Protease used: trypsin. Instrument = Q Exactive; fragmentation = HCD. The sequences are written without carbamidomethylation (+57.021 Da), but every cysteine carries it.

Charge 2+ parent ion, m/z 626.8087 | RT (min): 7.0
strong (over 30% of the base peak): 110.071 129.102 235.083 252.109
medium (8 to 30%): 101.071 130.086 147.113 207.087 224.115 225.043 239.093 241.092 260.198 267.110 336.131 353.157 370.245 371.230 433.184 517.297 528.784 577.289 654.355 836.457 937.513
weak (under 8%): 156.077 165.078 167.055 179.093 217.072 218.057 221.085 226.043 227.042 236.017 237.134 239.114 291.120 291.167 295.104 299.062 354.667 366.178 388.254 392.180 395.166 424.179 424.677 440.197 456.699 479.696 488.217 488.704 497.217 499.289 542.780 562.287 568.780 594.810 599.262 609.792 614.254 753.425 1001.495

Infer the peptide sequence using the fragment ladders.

Precursor m/z 626.8087, charge 2+, neutral mass 1251.603 Da.

Reading the y ions from the C-terminus, with water plus a proton (19.018) as the start:
y1 147.113: +128.095 = K
y2 260.198: +113.085 = L/I
y3 388.254: +128.056 = Q
y4 517.297: +129.043 = E
y5 654.355: +137.058 = H
y6 753.425: +99.070 = V
y8 1001.495: +248.070 = a mass that would fit M(+15.99) + T
Subtract the last y ion from the whole peptide (MH+): 251.12 = a mass that would fit H + N

b ladder as read from the N-terminus, with a proton (1.007) as the base:
b2 252.109: +251.102 = a mass that would fit H + N
b3 353.157: +101.048 = T
b5 599.262: +246.105 = a mass that would fit M(+15.99) + V

Joining the ladders at b 353.157 and y 753.425: 147.04 = M(+15.99)

Combined: <gap 251.102>TM[Oxidation]VHEQLK. These steps give only the mass of each gap. L stands for leucine or isoleucine, which have the same mass.

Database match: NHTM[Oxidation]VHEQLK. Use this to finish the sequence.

- NH: calculated 251.102, observed 251.102
Peptide mass: 1251.603 Da (calculated).

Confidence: secure, 99%
Annotated peaks:
mz,ion
101.071,Imm-Q
110.071,Imm-H
129.102,y1-H2O
130.086,y1-NH3
147.113,y1
224.115,a2
235.083,b2-NH3
237.134,internal-VH
239.114,internal-HT
252.109,b2
260.198,y2
267.110,internal-HE
336.131,b3-NH3
353.157,b3
366.178,internal-VHE
370.245,y3-H2O
371.230,y3-NH3
388.254,y3
395.166,internal-HEQ
424.179,b7-H2O++
424.677,b7-NH3++
433.184,b7++
488.704,b8-NH3++
497.217,b8++
499.289,y4-H2O
517.297,y4
594.810,precursor-CH4SO++
599.262,b5
654.355,y5
753.425,y6
836.457,y7-CH4SO
937.513,y8-CH4SO
1001.495,y8